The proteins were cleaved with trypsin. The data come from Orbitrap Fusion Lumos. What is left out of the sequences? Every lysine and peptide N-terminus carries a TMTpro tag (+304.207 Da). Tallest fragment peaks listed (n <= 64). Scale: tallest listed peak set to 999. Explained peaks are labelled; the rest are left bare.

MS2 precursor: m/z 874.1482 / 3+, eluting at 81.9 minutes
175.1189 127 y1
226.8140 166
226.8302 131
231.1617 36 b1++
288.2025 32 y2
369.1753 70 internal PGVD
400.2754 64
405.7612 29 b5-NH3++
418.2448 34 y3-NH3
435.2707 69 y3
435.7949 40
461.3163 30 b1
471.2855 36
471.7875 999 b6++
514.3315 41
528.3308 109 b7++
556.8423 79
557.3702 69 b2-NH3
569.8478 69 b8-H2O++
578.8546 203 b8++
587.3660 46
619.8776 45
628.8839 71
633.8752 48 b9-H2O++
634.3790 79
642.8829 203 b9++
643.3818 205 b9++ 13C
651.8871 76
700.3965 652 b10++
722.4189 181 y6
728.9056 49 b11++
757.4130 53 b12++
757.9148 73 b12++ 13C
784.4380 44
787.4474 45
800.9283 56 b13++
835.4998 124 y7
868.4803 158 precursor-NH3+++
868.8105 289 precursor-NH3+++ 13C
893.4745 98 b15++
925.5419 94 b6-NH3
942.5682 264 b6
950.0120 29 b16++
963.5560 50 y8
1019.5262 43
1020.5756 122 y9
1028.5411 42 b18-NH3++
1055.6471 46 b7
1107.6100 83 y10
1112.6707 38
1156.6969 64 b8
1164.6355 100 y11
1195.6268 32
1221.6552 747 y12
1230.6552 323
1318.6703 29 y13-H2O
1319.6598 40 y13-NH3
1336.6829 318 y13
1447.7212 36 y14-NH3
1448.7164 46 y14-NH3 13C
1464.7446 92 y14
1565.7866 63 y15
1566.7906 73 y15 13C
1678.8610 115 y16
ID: RLPGVDITQN[Deamidated]GGSGQLSSIFIR
P(correct): 99%
Modifications: deamidation on N10
Molecular formula: C108[13C]7H191N31[15N]2O36
Monoisotopic mass: 2619.4305 Da
Precursor mass error: -2.9 ppm
Bonds covered: 15 of 21
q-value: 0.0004
Neutral mass: 2619.423 Da